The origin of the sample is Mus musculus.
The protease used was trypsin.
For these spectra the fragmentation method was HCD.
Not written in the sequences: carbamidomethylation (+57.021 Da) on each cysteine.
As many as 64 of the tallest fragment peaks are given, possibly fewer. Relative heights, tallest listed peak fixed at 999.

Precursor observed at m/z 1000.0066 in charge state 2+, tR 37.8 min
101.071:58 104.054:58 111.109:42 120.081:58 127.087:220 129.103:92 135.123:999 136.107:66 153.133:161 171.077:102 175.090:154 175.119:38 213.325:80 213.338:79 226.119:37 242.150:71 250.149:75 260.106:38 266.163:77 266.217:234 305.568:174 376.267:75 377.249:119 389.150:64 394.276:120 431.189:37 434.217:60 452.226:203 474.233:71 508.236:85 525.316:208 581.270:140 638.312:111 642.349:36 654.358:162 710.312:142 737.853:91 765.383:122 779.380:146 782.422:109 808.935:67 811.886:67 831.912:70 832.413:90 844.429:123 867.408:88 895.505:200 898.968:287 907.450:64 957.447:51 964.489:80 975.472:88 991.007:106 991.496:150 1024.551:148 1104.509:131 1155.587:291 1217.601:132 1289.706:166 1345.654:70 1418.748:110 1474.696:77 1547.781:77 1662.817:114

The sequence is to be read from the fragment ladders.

Taking the precursor at m/z 1000.0066 with its charge of 2+, we get a neutral mass of 1997.999 Da.

The y series goes from the C-terminus, and its starting value is water plus a proton (19.018):
y1 153.133: +134.115 = K(+6.02)
y2 266.217: +113.084 = L/I
y3 394.276: +128.059 = Q
y4 525.316: +131.040 = M
y5 654.358: +129.042 = E
y6 782.422: +128.064 = Q
y7 895.505: +113.083 = L/I
y8 1024.551: +129.046 = E
y9 1155.587: +131.036 = M
y10 1289.706: +134.119 = K(+6.02)
y11 1418.748: +129.042 = E
y12 1547.781: +129.033 = E
y13 1662.817: +115.036 = D
From the last y ion up to MH+: 336.19 = a gap, left open

b series read N-terminus first; origin at a proton (1.007):
b ion 452.226: +451.219 = a gap, left open
b ion 581.270: +129.044 = E
b ion 710.312: +129.042 = E
b ion 844.429: +134.117 = K(+6.02)
b ion 975.472: +131.043 = M
b ion 1104.509: +129.037 = E
b ion 1217.601: +113.092 = L/I
b ion 1345.654: +128.053 = Q
b ion 1474.696: +129.042 = E

The steps fix (336.19 Da)DEEK[+6.0201]MELQEMQLK[+6.0201], where a mass stands for residues that they leave open. Mass does not tell L from I, so L stands for either.

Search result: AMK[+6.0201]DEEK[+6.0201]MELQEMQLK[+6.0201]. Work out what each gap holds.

336.19: AMK[+6.0201], 336.193 by calculation
Its calculated mass is 1997.997 Da, and the precursor gives 1997.999.

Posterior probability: 0.99
Assignments: 101.07 (Imm-Q), 104.05 (Imm-M), 135.12 (y1-H2O), 136.11 (y1-NH3), 153.13 (y1), 175.09 (a2), 242.15 (internal-LQ), 250.15 (internal-K[+6.0201]D), 260.11 (internal-MQ), 266.16 (internal-MK[+6.0201]), 266.22 (y2), 376.27 (y3-H2O), 377.25 (y3-NH3), 389.15 (internal-QEM), 394.28 (y3), 434.22 (b4-H2O), 452.23 (b4), 508.24 (internal-K[+6.0201]DEE), 525.32 (y4), 581.27 (b5), 654.36 (y5), 710.31 (b6), 737.85 (b12(2+)), 765.38 (y6-NH3), 782.42 (y6), 831.91 (y13(2+)), 832.41 (y13(2+)+i), 844.43 (b7), 867.41 (b14(2+)), 895.51 (y7), 898.97 (y14(2+)), 964.49 (y15(2+)), 975.47 (b8), 991.01 (parent-H2O(2+)), 991.50 (parent-NH3(2+)), 1024.55 (y8), 1104.51 (b9), 1155.59 (y9), 1217.60 (b10), 1289.71 (y10), 1345.65 (b11), 1418.75 (y11), 1474.70 (b12), 1547.78 (y12), 1662.82 (y13)